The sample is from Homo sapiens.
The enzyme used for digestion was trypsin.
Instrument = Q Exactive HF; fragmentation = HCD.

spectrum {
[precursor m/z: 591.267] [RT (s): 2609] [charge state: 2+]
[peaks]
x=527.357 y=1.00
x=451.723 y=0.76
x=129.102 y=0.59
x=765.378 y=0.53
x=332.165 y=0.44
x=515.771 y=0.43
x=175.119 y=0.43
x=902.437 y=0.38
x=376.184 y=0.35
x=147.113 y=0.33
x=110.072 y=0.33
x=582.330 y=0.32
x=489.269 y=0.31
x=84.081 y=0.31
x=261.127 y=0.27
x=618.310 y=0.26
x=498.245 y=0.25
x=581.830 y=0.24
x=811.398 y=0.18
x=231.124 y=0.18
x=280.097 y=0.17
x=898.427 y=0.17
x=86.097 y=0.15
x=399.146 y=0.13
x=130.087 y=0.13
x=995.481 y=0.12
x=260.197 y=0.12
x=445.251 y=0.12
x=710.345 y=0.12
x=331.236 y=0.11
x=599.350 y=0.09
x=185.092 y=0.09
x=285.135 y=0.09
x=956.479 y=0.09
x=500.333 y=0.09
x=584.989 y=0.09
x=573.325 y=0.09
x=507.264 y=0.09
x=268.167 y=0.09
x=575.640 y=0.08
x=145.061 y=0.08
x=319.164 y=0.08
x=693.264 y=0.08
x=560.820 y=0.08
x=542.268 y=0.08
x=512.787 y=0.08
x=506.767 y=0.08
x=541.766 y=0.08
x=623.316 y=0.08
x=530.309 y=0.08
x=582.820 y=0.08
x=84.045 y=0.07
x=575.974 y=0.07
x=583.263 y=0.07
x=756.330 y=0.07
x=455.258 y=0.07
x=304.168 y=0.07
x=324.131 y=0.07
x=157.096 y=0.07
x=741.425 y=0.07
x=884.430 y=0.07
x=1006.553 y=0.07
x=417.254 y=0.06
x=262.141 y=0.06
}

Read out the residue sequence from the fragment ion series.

The neutral mass calculated from the precursor m/z 591.267 and charge 2+ is 1180.519 Da.

Reading the y ions from the C-terminus, with water plus a proton (19.018) as the start:
y1 147.113: +128.095 = K
y2 262.141: +115.028 = D
y3 319.164: +57.023 = G
y4 376.184: +57.020 = G
y5 489.269: +113.085 = L/I
y6 618.310: +129.041 = E
y7 765.378: +147.068 = F
y8 902.437: +137.059 = H
From the final y ion to the whole peptide (MH+): 279.09 = a gap of unknown composition

Reading the b ions from the N-terminus, with a proton (1.007) as the start:
b? 280.097: +279.090 = a gap of unknown composition
b? 693.264: +413.167 = a gap of unknown composition

These singly charged ions give only part of the sequence: <279.090>HFELGGDK. I and L are not distinguished.

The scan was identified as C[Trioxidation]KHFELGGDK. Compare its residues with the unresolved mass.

- C[Trioxidation]K: calculated 279.089, observed 279.090
The peptide's calculated mass is 1180.518 Da.

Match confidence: high
Peak identities:
- 84.045: Imm-E-H2O
- 84.081: Imm-K-NH3
- 86.097: Imm-L/I
- 110.072: Imm-H
- 129.102: y1-H2O
- 130.087: y1-NH3
- 147.113: y1
- 262.141: y2
- 280.097: b2
- 319.164: y3
- 376.184: y4
- 399.146: b3-H2O
- 451.723: y8^2
- 489.269: y5
- 506.767: y9-H2O^2
- 515.771: y9^2
- 618.310: y6
- 693.264: b5
- 765.378: y7
- 884.430: y8-H2O
- 902.437: y8